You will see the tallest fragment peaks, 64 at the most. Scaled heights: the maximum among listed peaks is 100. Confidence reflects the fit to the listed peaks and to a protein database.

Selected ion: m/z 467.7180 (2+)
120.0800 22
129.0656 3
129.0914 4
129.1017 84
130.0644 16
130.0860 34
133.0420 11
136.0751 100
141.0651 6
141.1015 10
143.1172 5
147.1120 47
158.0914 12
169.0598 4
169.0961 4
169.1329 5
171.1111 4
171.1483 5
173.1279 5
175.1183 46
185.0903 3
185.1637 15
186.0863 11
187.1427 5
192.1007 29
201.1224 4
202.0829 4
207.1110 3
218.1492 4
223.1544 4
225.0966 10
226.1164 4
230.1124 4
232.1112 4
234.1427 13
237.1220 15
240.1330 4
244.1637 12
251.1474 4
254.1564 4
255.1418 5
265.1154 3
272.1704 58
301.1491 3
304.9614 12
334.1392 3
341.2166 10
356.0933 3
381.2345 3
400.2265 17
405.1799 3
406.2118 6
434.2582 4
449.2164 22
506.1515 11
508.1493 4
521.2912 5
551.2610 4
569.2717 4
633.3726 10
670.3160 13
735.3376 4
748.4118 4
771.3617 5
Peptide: YTTYC(cam)VK - very strong
Monoisotopic mass: 933.4266 Da; Cleavages seen: 5 of 6; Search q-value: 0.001; Source protein: Serine/threonine-protein kinase Nek4 (Nek4, Q9Z1J2); Residues whose order the peaks leave open: C5-V6
Fragment annotation: {"136.0751": "immonium Y", "129.1017": "y1-H2O", "147.1120": "y1", "130.0860": "y1-NH3", "237.1220": "a2", "670.3160": "y5", "133.0420": "immonium C(cam)", "406.2118": "y3", "771.3617": "y6", "551.2610": "y4-H2O", "569.2717": "y4", "265.1154": "b2"}

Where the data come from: The analysed material came from Mus musculus. Sample details: material: male germ cells; fraction: fraction 2. Proteins were digested with trypsin. Fragmentation: HCD; instrument: Q Exactive HF.